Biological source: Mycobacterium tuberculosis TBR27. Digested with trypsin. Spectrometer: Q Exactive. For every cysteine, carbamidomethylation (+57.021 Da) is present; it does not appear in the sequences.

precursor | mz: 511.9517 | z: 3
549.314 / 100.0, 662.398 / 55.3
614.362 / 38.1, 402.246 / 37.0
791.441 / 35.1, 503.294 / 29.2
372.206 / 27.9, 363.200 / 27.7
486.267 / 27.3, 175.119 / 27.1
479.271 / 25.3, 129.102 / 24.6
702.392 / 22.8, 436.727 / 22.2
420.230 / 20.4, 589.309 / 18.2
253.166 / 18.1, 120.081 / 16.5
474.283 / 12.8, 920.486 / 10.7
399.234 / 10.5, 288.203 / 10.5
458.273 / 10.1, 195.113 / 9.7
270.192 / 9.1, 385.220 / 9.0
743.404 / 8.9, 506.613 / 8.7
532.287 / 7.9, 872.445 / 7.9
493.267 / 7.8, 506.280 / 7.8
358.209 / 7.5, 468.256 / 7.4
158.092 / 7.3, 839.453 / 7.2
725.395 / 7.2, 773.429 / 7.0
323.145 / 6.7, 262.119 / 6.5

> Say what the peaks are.
120.08 imm. F, 158.09 y1-NH3, 175.12 y1, 253.17 b2-NH3, 262.12 int FN, 270.19 b2, 288.20 y2, 363.20 b6-H2O 2+, 372.21 b6 2+, 385.22 y3-NH3, 399.23 b3, 402.25 y3, 436.73 b7 2+, 458.27 a4, 468.26 b4-H2O, 486.27 b4, 493.27 b8 2+, 506.28 precursor-NH3 3+, 506.61 precursor-NH3 3+ 13C, 532.29 y4-NH3, 549.31 y4, 614.36 b5, 662.40 y5, 725.40 b6-H2O, 743.40 b6, 773.43 y6-H2O, 791.44 y6, 872.45 b7, 920.49 y7

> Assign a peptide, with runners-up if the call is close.
1. LRESKEELFNLR | 0.99

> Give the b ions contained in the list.
b2, b3, b4, b5, b6, b7 and b8.